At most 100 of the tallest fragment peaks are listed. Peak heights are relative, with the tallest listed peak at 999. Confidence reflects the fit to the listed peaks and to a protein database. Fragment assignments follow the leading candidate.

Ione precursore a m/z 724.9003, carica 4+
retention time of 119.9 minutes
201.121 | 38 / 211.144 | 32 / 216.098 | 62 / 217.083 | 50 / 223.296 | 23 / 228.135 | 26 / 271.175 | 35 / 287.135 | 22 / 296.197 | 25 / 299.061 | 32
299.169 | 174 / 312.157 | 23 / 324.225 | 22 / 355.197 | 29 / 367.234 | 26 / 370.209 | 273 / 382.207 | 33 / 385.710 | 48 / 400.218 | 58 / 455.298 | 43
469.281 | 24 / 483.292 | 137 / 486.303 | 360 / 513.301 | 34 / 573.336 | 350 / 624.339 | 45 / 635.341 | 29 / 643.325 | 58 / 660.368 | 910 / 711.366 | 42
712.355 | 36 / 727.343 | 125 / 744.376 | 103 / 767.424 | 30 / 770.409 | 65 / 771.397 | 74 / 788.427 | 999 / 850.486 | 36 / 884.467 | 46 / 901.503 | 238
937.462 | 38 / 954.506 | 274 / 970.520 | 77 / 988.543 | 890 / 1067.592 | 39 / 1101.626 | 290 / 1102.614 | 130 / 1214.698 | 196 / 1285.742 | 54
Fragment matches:
211.144: PL internal
216.098: NT internal
217.083: SE internal
228.135: LN internal
271.175: a3
287.135: NTA internal
299.169: b3
324.225: PLI internal
370.209: b4
385.710: y7-H2O^2
400.218: LNTA internal
455.298: a5
469.281: y4-NH3
483.292: b5
486.303: y4
573.336: y5
643.325: b6
660.368: y6
727.343: b7-NH3
744.376: b7
770.409: y7-H2O
771.397: y7-NH3
788.427: y7
901.503: y8
954.506: b9
988.543: y9
1067.592: b10
1101.626: y10
1214.698: y11
1285.742: y12
Sequences that fit: {"ALNALC[Carbamidomethyl]TPLISELNTALLSLQSSPTIR": "99%"}
PTMs: carbamidomethylation on C6 | Theoretical neutral mass: 2895.5739 Da | Precursor mass error: -0.6 ppm | Bonds covered: 16 of 26 | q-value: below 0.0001 | Species: Sordaria macrospora | Precursor neutral mass: 2895.572 Da | Order not shown by the fragments: A1-N3, P8-L9, S11-T15, P24-R27

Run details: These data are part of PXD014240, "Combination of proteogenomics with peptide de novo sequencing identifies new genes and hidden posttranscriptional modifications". The sample under study is from Sordaria macrospora. Sample conditions: strain: R19027 (wild type); genotype: wild type; genome: PRJNA391581; material: mycelium; time: 7 days; medium: BMM liquid medium; method: trypsin digestion, pH 8. The protein sample was treated with trypsin for digestion.